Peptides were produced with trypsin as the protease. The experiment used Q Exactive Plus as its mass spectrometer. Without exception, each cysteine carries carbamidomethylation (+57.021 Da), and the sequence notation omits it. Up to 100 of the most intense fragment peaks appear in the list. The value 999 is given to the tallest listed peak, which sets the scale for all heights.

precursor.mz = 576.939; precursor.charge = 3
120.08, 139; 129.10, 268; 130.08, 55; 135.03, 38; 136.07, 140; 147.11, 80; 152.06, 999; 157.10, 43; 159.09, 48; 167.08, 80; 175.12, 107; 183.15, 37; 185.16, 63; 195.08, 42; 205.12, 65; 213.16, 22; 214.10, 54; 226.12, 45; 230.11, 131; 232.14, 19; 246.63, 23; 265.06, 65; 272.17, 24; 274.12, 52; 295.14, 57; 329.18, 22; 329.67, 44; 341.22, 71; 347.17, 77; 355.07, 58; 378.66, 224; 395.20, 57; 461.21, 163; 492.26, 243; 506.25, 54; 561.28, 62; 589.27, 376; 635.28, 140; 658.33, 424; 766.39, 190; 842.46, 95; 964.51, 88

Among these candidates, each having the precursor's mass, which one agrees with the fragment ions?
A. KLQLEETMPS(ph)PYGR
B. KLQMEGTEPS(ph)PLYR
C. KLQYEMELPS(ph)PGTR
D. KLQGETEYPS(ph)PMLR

A
Matches (b and y ions) = 7 for A, 1 for B, 1 for C and 2 for D.

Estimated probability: 0.99
Ion assignments: {"175.12": "y1", "232.14": "y2", "246.63": "y4^2", "329.67": "y6-H3PO4^2", "378.66": "y6^2", "395.20": "y3", "492.26": "y4", "561.28": "y5-H3PO4", "658.33": "y6-H3PO4", "842.46": "b7"}